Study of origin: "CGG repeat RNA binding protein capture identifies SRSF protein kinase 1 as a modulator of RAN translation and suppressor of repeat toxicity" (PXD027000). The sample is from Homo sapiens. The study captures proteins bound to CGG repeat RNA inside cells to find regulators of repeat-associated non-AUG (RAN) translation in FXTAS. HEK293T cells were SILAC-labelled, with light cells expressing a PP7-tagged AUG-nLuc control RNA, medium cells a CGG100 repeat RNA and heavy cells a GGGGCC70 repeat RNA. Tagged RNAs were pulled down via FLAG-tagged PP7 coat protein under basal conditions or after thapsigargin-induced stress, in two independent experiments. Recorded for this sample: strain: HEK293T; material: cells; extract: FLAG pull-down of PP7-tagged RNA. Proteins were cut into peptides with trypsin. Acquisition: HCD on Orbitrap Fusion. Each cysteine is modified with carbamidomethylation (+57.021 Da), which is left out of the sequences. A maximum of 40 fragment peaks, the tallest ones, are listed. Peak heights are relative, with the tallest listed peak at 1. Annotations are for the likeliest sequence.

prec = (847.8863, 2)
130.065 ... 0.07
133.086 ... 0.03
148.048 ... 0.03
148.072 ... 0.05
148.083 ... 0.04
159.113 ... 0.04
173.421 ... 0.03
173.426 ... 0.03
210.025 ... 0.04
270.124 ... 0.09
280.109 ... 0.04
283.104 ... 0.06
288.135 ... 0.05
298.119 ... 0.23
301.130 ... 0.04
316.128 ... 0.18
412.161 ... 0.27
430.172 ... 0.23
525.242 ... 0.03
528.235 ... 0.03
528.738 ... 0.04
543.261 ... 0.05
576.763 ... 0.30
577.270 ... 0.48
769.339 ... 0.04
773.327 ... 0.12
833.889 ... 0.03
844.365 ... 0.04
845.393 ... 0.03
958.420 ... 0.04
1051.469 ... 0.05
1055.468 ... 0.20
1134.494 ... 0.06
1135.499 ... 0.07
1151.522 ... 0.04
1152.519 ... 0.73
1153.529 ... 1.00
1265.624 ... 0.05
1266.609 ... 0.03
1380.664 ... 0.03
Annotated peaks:
773.33	y6
844.37	y7
958.42	y8
1055.47	y9
528.24	y9^2+
1152.52	y10
576.76	y10^2+
1265.62	y11
316.13	b2
430.17	b3
543.26	b4
1134.49	y10-18
1135.50	y10-17
298.12	b2-18
412.16	b3-18
525.24	b4-18
288.14	a2
301.13	internal WN
528.74	y9^2+ 13C
1153.53	y10 13C
Peptide candidates: {"EWNLPPNAPACMER[Label:13C(6)15N(4)]": "very strong"}
PTMs: a heavy SILAC label on R14; Elemental formula: C66[13C]6H109N17[15N]4O22S2; Calculated mass: 1693.7580 Da; Mass error: +0.0 ppm; Explained intensity: 75%; Bond coverage: 7 of 13; From protein: Methylosome protein WDR77 (WDR77, Q9BQA1); Location: 16-29; Residues the ladder does not order: E1-W2, P9-R14